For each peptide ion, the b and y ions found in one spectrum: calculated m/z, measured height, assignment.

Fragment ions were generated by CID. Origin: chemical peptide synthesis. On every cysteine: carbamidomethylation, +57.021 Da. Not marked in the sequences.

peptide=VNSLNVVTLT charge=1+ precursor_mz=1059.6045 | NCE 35
```text
	301.1506;1 <b3>
	334.1973;1 <y3>
	414.2347;3 <b4>
	433.2657;1 <y4>
	528.2776;6 <b5>
	532.3341;1 <y5>
	627.3461;15 <b6>
	646.3770;2 <y6>
	726.4145;24 <b7>
	759.4611;1 <y7>
	827.4622;11 <b8>
	846.4931;1 <y8>
	940.5462;100 <b9>
```

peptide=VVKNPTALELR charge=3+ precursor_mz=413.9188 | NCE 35
```text
	164.1232;1 <b3(2+)>
	175.1190;4 <y1>
	199.1441;14 <b2>
	209.1264;1 <y3(2+)>
	221.1446;1 <b4(2+)>
	265.6685;12 <y4(2+)>
	269.6710;1 <b5(2+)>
	288.2030;9 <y2>
	301.1870;5 <y5(2+)>
	320.1949;33 <b6(2+)>
	327.2391;1 <b3>
	351.7109;1 <y6(2+)>
	355.7134;12 <b7(2+)>
	400.2372;5 <y7(2+)>
	417.2456;7 <y3>
	441.2820;5 <b4>
	457.2587;2 <y8(2+)>
	476.7767;4 <b9(2+)>
	521.3062;100 <y9(2+)>
	530.3297;23 <y4>
	533.3188;3 <b10(2+)>
	538.3348;1 <b5>
	570.8404;21 <y10(2+)>
	601.3668;36 <y5>
	639.3824;3 <b6>
	702.4145;1 <y6>
	710.4196;6 <b7>
	799.4672;1 <y7>
	823.5036;1 <b8>
	913.5101;1 <y8>
	952.5462;1 <b9>
```

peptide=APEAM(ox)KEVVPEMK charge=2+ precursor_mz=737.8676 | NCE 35
```text
	278.1533;23 <y2>
	298.1397;5 <b3>
	369.1768;6 <b4>
	387.1786;3 <b7(2+)>
	407.1959;5 <y3>
	416.2177;1 <y7(2+)>
	480.2652;1 <y8(2+)>
	486.2469;7 <b9(2+)>
	504.2487;100 <y4>
	516.2123;9 <b5>
	589.3014;21 <y10(2+)>
	599.2946;5 <b11(2+)>
	603.3171;24 <y5>
	644.3073;15 <b6>
	653.8227;14 <y11(2+)>
	664.8149;13 <b12(2+)>
	702.3491;48 <y12(2+)>
	702.3855;48 <y6>
	773.3498;3 <b7>
	831.4280;17 <y7>
	872.4182;16 <b8>
	959.5230;11 <y8>
	971.4866;98 <b9>
	1068.5394;3 <b10>
	1106.5585;7 <y9>
	1177.5956;8 <y10>
	1197.5820;23 <b11>
	1306.6382;2 <y11>
	1328.6224;9 <b12>
```

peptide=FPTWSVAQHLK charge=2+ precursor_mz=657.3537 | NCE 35
```text
	245.1284;6 <b2>
	260.1969;9 <y2>
	298.6794;1 <y5(2+)>
	346.1761;10 <b3>
	348.2136;1 <y6(2+)>
	391.7296;1 <y7(2+)>
	397.2558;13 <y3>
	484.7693;6 <y8(2+)>
	525.3143;19 <y4>
	527.7589;26 <b9(2+)>
	532.2554;9 <b4>
	535.2931;28 <y9(2+)>
	583.8195;100 <y10(2+)>
	584.3009;72 <b10(2+)>
	596.3515;66 <y5>
	619.2875;13 <b5>
	695.4199;36 <y6>
	718.3559;11 <b6>
	782.4519;65 <y7>
	789.3930;9 <b7>
	917.4516;9 <b8>
	968.5312;42 <y8>
	1054.5105;15 <b9>
	1069.5789;45 <y9>
	1166.6317;6 <y10>
	1167.5946;16 <b10>
```

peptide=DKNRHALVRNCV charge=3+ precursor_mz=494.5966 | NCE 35
```text
	244.1292;7 <b2>
	278.1169;3 <y2>
	324.1683;4 <y5(2+)>
	326.1697;25 <b5(2+)>
	358.1721;2 <b3>
	361.6883;32 <b6(2+)>
	416.2289;8 <y7(2+)>
	418.2303;58 <b7(2+)>
	467.7645;80 <b8(2+)>
	514.2732;7 <b4>
	548.2609;20 <y4>
	562.8089;18 <y9(2+)>
	602.8365;20 <b10(2+)>
	619.8304;100 <y10(2+)>
	647.3293;55 <y5>
	651.3322;16 <b5>
	682.8519;61 <b11(2+)>
	683.8779;35 <y11(2+)>
	722.3693;1 <b6>
	760.4134;33 <y6>
	831.4506;15 <y7>
	835.4533;1 <b7>
	968.5095;1 <y8>
	1204.6658;1 <b10>
```

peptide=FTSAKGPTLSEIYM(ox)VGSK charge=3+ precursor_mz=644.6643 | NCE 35
```text
	234.1448;9 <y2>
	249.1234;11 <b2>
	269.1387;1 <y5(2+)>
	291.1663;12 <y3>
	336.1554;1 <b3>
	345.1845;1 <b7(2+)>
	350.6703;2 <y6(2+)>
	390.2347;14 <y4>
	395.7083;1 <b8(2+)>
	407.1925;10 <b4>
	407.2124;10 <y7(2+)>
	452.2504;3 <b9(2+)>
	471.7337;3 <y8(2+)>
	495.7664;5 <b10(2+)>
	515.2497;18 <y9(2+)>
	535.2875;7 <b5>
	537.2701;21 <y5>
	560.2877;55 <b11(2+)>
	571.7917;5 <y10(2+)>
	592.3090;3 <b6>
	616.8297;62 <b12(2+)>
	622.3156;1 <y11(2+)>
	670.8420;1 <y12(2+)>
	689.3617;4 <b7>
	698.3614;10 <b13(2+)>
	699.3527;8 <y13(2+)>
	700.3334;100 <y6>
	763.4001;6 <y14(2+)>
	771.8791;10 <b14(2+)>
	790.4094;5 <b8>
	798.9187;1 <y15(2+)>
	813.4175;46 <y7>
	821.4133;9 <b15(2+)>
	842.4348;61 <y16(2+)>
	849.9240;29 <b16(2+)>
	893.4400;20 <b17(2+)>
	903.4935;15 <b9>
	942.4601;13 <y8>
	990.5255;5 <b10>
	1029.4921;8 <y9>
	1119.5681;13 <b11>
	1142.5762;1 <y10>
	1232.6521;2 <b12>
```